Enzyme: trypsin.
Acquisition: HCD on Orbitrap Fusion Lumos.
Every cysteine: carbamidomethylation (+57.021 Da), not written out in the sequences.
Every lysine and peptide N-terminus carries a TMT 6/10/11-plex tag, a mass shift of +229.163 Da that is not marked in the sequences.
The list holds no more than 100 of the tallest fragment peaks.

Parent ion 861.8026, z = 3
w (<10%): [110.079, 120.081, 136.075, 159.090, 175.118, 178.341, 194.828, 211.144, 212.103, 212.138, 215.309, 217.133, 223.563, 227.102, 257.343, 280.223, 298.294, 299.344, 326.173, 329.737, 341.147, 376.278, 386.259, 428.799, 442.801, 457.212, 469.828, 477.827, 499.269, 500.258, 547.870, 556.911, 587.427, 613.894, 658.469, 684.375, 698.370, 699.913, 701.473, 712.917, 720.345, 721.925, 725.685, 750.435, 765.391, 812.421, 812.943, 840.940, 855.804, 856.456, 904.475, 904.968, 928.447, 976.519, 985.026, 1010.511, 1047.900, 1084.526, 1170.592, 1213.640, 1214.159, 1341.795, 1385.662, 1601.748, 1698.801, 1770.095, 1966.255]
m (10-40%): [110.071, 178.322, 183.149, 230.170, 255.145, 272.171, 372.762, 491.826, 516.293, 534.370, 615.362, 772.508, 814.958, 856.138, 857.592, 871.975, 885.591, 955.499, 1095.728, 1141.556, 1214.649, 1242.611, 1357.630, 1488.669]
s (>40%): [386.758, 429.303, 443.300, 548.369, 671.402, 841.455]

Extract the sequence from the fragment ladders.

Precursor record: m/z 861.8026 | charge 3+ | neutral mass 2582.386 Da.

y series read C-terminus first; origin at water plus a proton (19.018):
y1 175.118: +156.100 = R
y2 272.171: +97.053 = P
y4 516.293: +244.122 = tentatively F + P, or L/I + M, order unknown
y5 615.362: +99.069 = V
y7 841.455: +226.093 = tentatively E + P, order unknown
y8 955.499: +114.044 = N
y10 1141.556: +186.057 = tentatively A + D, or E + G, order unknown
y11 1242.611: +101.055 = T
y12 1357.630: +115.019 = D
y13 1488.669: +131.039 = M
y14 1601.748: +113.079 = L/I
y15 1698.801: +97.053 = P
From the end of the y ladder to the whole peptide (MH+): 884.59 = an unresolved gap

b ladder as read from the N-terminus, with a proton (1.007) as the base:
b1 587.427: +586.420 = K(+229.16) with the terminal +229.16
b2 658.469: +71.042 = A
b3 772.508: +114.039 = N
b4 885.591: +113.083 = L/I
b6 1095.728: +210.137 = tentatively L/I + P, order unknown
b8 1341.795: +246.067 = tentatively D + M, order unknown

Sequence with mass gaps: KANLPLMDT[186.057]N[226.093]V[244.122]PR. Read L as L or I.

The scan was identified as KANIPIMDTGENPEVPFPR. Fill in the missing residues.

Gap 186.057 -> GE (186.064)
Gap 226.093 -> PE (226.095)
Gap 244.122 -> PF (244.121)
Peptide mass: 2582.393 Da (calculated).

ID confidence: 99%
Identified fragments: 175.118 [y(1)] | 272.171 [y(2)] | 516.293 [y(4)] | 615.362 [y(5)] | 841.455 [y(7)] | 955.499 [y(8)] | 1141.556 [y(10)] | 1242.611 [y(11)] | 1357.630 [y(12)] | 1488.669 [y(13)] | 1601.748 [y(14)] | 1698.801 [y(15)] | 587.427 [b(1)] | 658.469 [b(2)] | 329.737 [b(2)^2] | 772.508 [b(3)] | 386.758 [b(3)^2] | 885.591 [b(4)] | 443.300 [b(4)^2] | 491.826 [b(5)^2] | 1095.728 [b(6)] | 548.369 [b(6)^2] | 613.894 [b(7)^2] | 1341.795 [b(8)] | 671.402 [b(8)^2] | 721.925 [b(9)^2] | 750.435 [b(10)^2] | 814.958 [b(11)^2] | 871.975 [b(12)^2] | 985.026 [b(14)^2] | 255.145 [y(2)-17] | 499.269 [y(4)-17] | 712.917 [b(9)-18^2] | 976.519 [b(14)-17^2] | 857.592 [a(4)] | 855.804 [parent-18^3] | 183.149 [int. IP-28] | 211.144 [int. IP] | 212.103 [int. NP] | 227.102 [int. PE] | 326.173 [int. PEV] | 341.147 [int. ENP] | 457.212 [int. PIMD] | 120.081 [immonium F] | 230.170 [whole tag] | 856.138 [parent-18^3 M+1]